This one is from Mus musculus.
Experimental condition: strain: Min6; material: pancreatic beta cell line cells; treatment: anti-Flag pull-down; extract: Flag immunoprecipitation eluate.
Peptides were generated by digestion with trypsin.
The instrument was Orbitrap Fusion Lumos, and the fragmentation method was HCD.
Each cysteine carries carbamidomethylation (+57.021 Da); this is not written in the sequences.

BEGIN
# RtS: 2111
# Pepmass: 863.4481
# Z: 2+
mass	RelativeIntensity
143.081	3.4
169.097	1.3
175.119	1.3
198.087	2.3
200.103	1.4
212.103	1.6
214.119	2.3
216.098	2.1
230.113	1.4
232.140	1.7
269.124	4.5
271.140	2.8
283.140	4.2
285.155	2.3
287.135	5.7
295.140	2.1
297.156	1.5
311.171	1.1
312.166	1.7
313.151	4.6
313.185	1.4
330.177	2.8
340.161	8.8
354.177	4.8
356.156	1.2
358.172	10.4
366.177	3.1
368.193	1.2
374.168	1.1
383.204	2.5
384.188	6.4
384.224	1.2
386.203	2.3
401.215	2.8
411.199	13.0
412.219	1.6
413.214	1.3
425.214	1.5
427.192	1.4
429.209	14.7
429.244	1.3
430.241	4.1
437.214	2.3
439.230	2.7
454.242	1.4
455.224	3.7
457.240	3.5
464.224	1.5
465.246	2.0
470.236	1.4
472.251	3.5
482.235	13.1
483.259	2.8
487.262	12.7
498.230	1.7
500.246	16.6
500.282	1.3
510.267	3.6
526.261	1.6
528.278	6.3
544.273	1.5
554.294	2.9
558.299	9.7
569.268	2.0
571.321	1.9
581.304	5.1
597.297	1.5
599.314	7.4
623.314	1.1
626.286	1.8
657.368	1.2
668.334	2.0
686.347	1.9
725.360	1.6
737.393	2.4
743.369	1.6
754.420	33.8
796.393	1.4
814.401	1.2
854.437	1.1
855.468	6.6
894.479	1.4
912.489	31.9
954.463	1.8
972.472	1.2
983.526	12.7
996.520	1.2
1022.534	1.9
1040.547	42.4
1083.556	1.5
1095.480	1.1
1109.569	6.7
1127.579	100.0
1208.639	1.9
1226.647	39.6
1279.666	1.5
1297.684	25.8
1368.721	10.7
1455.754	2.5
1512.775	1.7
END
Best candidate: AAAGSAAVSGAGTPVAGPTGR
Estimated confidence: 99%
Precursor mass error: +0.6 ppm; Explained intensity: 84%; Backbone bonds with an ion: 18 of 20; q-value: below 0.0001; From protein: SNARE-associated protein Snapin (Snapin, Q9Z266); Observed mass: 1724.882 Da
Labelled peaks:
143.081: b2
175.119: y1
198.087: int AGS-H2O
200.103: int AAG
212.103: int SAA-H2O
214.119: b3
216.098: int AGS
230.113: int SAA
232.140: y2
271.140: b4
287.135: int AAGS
313.151: int GPTG
330.177: a5
340.161: b5-H2O
358.172: b5
401.215: a6
411.199: b6-H2O
413.214: y4-NH3
429.209: b6
430.241: y4
470.236: y5-NH3
472.251: a7
482.235: b7-H2O
483.259: y11-H2O²⁺
487.262: y5
500.246: b7
558.299: y6
571.321: a8
581.304: b8-H2O
599.314: b8
657.368: y7
668.334: b9-H2O
686.347: b9
725.360: b10-H2O
737.393: y8-NH3
743.369: b10
754.420: y8
796.393: b11-H2O
814.401: b11
854.437: parent-H2O²⁺
855.468: y9
894.479: y10-H2O
912.489: y10
954.463: b13-H2O
972.472: b13
983.526: y11
1022.534: y12-H2O
1040.547: y12
1109.569: y13-H2O
1127.579: y13
1208.639: y14-H2O
1226.647: y14
1279.666: y15-H2O
1297.684: y15
1368.721: y16
1455.754: y17
1512.775: y18